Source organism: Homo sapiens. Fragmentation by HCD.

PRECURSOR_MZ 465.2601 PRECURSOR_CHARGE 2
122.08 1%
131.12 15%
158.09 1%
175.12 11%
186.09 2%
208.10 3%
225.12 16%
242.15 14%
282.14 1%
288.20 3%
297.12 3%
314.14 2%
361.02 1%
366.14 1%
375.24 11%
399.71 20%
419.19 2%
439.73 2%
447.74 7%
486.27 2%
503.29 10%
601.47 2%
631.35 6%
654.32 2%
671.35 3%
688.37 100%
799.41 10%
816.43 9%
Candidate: IQGQQSLR
Confidence: 0.99
Modifications: none; Formula: C38H68N14O13; Calculated monoisotopic mass: 928.5090 Da; Mass error: -3.6 ppm; Matched intensity: 85%; Bond coverage: 7 of 7; Species: Homo sapiens; Measured neutral mass: 928.506 Da; Order not shown by the fragments: none
Fragment ions: 158.09 = y(1)-NH3, 175.12 = y(1), 186.09 = int. QG, 225.12 = b(2)-NH3, 242.15 = b(2), 282.14 = b(3)-NH3, 288.20 = y(2), 314.14 = int. QGQ, 375.24 = y(3), 399.71 = y(7)-H2O++, 486.27 = y(4)-NH3, 503.29 = y(4), 631.35 = y(5), 671.35 = y(6)-NH3, 688.37 = y(6), 799.41 = y(7)-NH3, 816.43 = y(7)